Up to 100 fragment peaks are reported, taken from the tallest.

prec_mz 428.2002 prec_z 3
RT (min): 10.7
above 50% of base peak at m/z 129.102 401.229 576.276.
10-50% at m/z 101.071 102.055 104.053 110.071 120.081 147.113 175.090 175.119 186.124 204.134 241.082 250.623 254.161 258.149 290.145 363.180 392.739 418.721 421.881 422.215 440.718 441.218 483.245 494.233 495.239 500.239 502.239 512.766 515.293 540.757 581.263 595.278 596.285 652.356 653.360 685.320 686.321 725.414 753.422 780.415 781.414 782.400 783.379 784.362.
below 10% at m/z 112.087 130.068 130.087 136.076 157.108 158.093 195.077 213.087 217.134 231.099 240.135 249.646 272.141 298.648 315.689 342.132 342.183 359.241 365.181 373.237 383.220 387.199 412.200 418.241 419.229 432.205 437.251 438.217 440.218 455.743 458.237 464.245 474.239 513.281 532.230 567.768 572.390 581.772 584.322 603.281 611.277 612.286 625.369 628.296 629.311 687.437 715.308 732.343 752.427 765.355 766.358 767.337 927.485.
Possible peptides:
1. MADEQRDYVR 99%
Modified residues: none
Formula: C52H83N17O19S
Calculated monoisotopic mass: 1281.5772 Da
Source protein: Cytidyltransferase-related domain protein (Amuc_1591, B2ULM4)
Protein positions: 263-272
Protein's organism: Akkermansia muciniphila
Measured neutral mass: 1281.579 Da
What each peak is:
| m/z | ion |
|---|---|
| 101.07 | immonium Q |
| 102.06 | immonium E |
| 104.05 | immonium M |
| 112.09 | immonium R-NH3 |
| 136.08 | immonium Y |
| 157.11 | y1-H2O+ |
| 158.09 | y1-NH3+ |
| 175.09 | a2+ |
| 175.12 | y1+ |
| 418.72 | y6++ |
| 437.25 | y3+ |
| 474.24 | y7-H2O++ |
| 483.25 | y7++ |
| 540.76 | y8++ |
| 567.77 | y9-NH3++ |
| 576.28 | y9++ |
Further peaks fit a co-eluting peptide: RPFPPGQHGMR/3 at m/z 427.22, with b2+ 254.16, y3+ 363.18, b3+ 401.23, y4+ 500.24, y5+ 628.30, b6+ 652.36, y6+ 685.32, b7+ 780.42

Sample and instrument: Species of origin: Akkermansia muciniphila ATCC BAA-835. Experimental condition: strain: MucT (ATCC BAA-835); material: cells; medium: basal medium; treatment: vehicle control; time: 21 h. The sample was digested using trypsin. The instrument was Orbitrap Exploris 480, and the fragmentation method was HCD.